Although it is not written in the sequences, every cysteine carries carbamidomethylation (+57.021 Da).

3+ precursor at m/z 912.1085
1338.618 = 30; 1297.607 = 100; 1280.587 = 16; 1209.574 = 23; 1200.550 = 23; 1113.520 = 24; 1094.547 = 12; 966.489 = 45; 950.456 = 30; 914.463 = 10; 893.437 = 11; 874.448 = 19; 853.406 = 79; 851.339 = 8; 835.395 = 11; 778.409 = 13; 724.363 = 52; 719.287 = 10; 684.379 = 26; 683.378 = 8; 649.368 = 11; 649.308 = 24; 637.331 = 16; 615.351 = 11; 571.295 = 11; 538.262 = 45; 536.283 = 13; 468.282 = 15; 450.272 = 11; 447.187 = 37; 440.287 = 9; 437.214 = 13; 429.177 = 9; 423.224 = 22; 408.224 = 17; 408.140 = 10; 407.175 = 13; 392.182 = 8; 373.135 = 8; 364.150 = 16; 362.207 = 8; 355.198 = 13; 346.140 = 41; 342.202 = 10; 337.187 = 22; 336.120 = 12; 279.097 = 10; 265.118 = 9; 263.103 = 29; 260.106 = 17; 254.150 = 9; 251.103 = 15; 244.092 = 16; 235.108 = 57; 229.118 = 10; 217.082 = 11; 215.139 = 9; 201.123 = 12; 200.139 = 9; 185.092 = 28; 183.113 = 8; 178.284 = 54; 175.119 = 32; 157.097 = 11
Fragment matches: 235.108: a2 | 254.150: int. PGV | 263.103: b2 | 336.120: int. YGD | 346.140: b3-H2O | 355.198: int. TPGV | 362.207: int. TIF | 364.150: b3 | 407.175: int. FMQ | 408.224: y3 | 447.187: b4-H2O | 468.282: int. PGVTI | 536.283: y4 | 615.351: int. PGVTIF | 649.308: y11++ | 649.368: y5 | 778.409: y6 | 893.437: y7 | 914.463: b9-H2O | 950.456: y8 | 1113.520: y9 | 1200.550: y10 | 1280.587: y11-NH3 | 1297.607: y11
First choice: DFTTPGVTIFMQVPSYGDELQNFK 0.99
PTMs: none; Chemical formula: C125H184N28O39S; Monoisotopic mass: 2733.2996 Da; Intensity explained: 42%; Source protein: Cell division protein ZipA (zipA, Q8X492); Position in protein: 260-283; Species: Escherichia coli; Measured neutral mass: 2733.304 Da

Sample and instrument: The sample was taken from Escherichia coli. Peptides were generated by digestion with trypsin. Mass spectrometer: Orbitrap Fusion Lumos.